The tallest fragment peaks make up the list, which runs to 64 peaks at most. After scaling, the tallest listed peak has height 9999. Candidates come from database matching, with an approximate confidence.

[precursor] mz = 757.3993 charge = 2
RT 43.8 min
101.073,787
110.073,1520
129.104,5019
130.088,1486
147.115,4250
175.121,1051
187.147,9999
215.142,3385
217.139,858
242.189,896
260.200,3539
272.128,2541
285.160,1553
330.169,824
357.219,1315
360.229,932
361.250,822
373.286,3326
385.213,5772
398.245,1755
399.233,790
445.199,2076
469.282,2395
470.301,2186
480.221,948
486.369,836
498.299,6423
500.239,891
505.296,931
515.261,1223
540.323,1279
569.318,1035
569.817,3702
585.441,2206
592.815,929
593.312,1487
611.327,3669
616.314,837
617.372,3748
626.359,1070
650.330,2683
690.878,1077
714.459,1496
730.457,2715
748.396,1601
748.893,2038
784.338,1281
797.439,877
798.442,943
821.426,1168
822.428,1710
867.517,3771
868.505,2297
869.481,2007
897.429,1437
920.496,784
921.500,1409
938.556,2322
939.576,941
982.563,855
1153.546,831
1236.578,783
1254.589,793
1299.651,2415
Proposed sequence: TIDDMAHLGQATIK (toss-up, 60%) / TIDDMAHIGQATIK (long shot, 35%)
Interpreted peaks for the leading candidate:
- 101.073: Imm-Q
- 110.073: Imm-H
- 129.104: y1-H2O
- 130.088: y1-NH3
- 147.115: y1
- 187.147: a2
- 215.142: b2
- 242.189: y2-H2O
- 260.200: y2
- 330.169: b3
- 357.219: y7-NH3++
- 361.250: y3
- 445.199: b4
- 592.815: y11++
- 617.372: y6
- 650.330: y12++
- 730.457: y7
- 748.396: prec-H2O++
- 748.893: prec-NH3++
- 784.338: b7
- 867.517: y8
- 897.429: b8
- 938.556: y9
- 1153.546: b11
- 1236.578: b12-H2O
- 1254.589: b12
- 1299.651: y12

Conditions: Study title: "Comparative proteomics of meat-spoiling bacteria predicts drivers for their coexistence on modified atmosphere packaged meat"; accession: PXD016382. Sample conditions: material: bacterial cells; medium: meat simulation medium; time: exponential growth phase. The digestion used trypsin. Precursors were fragmented using HCD; instrument: Q Exactive HF-X.